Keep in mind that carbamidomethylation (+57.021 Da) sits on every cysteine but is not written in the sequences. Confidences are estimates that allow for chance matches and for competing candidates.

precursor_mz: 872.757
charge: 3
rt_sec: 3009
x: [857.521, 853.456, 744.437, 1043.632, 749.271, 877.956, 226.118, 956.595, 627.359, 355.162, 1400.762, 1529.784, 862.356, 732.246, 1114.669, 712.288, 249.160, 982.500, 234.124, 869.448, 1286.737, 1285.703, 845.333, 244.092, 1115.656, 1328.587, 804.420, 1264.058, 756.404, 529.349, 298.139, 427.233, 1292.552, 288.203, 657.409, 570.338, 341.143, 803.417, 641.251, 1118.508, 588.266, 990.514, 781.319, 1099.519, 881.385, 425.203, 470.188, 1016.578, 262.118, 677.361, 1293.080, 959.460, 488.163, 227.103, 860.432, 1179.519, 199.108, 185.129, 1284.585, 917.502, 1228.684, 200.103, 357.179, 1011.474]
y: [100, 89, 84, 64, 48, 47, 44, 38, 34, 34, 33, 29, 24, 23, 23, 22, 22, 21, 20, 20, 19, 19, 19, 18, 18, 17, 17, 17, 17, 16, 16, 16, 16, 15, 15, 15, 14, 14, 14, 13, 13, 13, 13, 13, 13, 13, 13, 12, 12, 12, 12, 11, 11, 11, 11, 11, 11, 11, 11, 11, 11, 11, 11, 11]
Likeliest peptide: NFDENEIPQEN(deam)GNASVISQQIIR - 95%
Backbone bonds with an ion: 15 of 22 | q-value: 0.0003 | Precursor neutral mass: 2615.249 Da
Annotated peaks: int PQ at 226.118 | a2 at 234.124 | int EN at 244.092 | b2 at 262.118 | y2 at 288.203 | int PQE at 355.162 | int NEI at 357.179 | int PQEN(deam) at 470.188 | int DENE at 488.163 | y4 at 529.349 | int PQEN(deam)GN at 641.251 | y5 at 657.409 | b6-NH3 at 732.246 | y6 at 744.437 | b6 at 749.271 | y14-H2O++ at 756.404 | b7-NH3 at 845.333 | y7 at 857.521 | b7 at 862.356 | y16-NH3++ at 869.448 | y16++ at 877.956 | y8 at 956.595 | y18-NH3++ at 990.514 | y9 at 1043.632 | y10 at 1114.669 | y11 at 1228.684 | y12 at 1285.703 | y13 at 1400.762 | y14 at 1529.784

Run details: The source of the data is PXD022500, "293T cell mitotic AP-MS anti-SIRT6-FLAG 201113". The sample was prepared from Homo sapiens. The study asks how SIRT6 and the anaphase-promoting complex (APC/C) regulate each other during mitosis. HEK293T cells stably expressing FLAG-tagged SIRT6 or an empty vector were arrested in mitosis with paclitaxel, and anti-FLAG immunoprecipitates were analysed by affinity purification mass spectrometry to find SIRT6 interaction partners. Conditions of this sample: strain: HEK293T; material: cells; treatment: paclitaxel (mitotic arrest); time: mitosis; medium: DMEM with 10% fetal bovine serum; extract: anti-FLAG immunoprecipitation, in-gel digest. Proteolytic enzyme: trypsin. Fragmentation by HCD; spectra measured on Q Exactive HF.